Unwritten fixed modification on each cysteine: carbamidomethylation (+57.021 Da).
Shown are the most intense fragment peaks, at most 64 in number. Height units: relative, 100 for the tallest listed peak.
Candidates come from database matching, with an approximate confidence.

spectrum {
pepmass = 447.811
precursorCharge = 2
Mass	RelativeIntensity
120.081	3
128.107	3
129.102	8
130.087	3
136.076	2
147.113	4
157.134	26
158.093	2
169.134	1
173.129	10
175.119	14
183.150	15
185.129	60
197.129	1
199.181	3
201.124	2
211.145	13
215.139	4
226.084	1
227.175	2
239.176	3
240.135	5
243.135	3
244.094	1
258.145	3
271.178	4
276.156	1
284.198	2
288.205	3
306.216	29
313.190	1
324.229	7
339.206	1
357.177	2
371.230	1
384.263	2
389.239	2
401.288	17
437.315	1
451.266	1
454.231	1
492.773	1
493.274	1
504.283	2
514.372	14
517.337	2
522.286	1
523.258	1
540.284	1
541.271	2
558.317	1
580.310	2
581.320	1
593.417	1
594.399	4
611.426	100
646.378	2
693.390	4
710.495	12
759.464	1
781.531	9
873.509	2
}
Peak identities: 288.205 (y(2)); 611.426 (y(5)); 306.216 (y(5)(2+)); 710.495 (y(6)); 781.531 (y(7)); 185.129 (b(2)); 284.198 (b(3)); 271.178 (y(2)-17); 594.399 (y(5)-17); 157.134 (a(2)); 183.150 (LP-28 internal); 199.181 (IL-28 internal); 211.145 (LP internal); 227.175 (IL internal); 324.229 (ILP internal)
Peptide: LAVILPRI
Confidence: 80%
Close rivals: LAVIPLRI (confidence 5%)
The peaks leave doubt about the order of one residue pair.

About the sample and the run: Derived from Homo sapiens. Protein cleavage by trypsin. Instrument | Q Exactive HF.